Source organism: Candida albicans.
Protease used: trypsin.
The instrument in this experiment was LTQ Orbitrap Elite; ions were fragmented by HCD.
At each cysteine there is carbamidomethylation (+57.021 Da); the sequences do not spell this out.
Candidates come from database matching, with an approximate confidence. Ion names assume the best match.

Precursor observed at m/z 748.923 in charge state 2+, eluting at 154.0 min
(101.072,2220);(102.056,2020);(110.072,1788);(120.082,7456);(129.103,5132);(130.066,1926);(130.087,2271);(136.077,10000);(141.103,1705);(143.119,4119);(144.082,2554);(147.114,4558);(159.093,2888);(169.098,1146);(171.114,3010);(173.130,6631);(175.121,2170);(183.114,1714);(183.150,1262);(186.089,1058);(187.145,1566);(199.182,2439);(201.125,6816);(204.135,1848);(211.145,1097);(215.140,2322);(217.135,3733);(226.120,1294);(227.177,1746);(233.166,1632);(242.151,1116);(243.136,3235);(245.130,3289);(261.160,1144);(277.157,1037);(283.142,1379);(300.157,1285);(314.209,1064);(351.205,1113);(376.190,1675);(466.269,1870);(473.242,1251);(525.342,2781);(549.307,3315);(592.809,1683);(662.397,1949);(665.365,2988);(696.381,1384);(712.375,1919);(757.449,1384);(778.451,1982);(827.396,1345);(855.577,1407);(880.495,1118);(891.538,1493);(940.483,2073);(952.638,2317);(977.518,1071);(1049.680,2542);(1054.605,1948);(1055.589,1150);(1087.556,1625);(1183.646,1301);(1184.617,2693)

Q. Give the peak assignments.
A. {"y(1) +K": 147.11, "y(4) +GYV": 466.27, "y(6) +AQ": 665.37, "y(7) +L": 778.45, "y(8) +L": 891.54, "y(9) +Y": 1054.61, "y(10) +E": 1183.65, "b(2) +SL": 201.13, "b(3) +I": 314.21, "y(1)-H2O": 129.10, "y(1)-NH3": 130.09, "b(2)-H2O": 183.11, "a(2)": 173.13, "imm. Q": 101.07, "imm. E": 102.06, "imm. Y": 136.08}

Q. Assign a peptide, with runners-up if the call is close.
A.
1) SLIEYLLAQGYVK (99%)
Looks chimeric with: LSLPFLDYPTFGK, charge 2, m/z 749.41; its peaks: y(2) 204.14, y(3) 351.21, y(5) 549.31, y(6) 712.38, y(7) 827.40, y(8) 940.48, y(9) 1087.56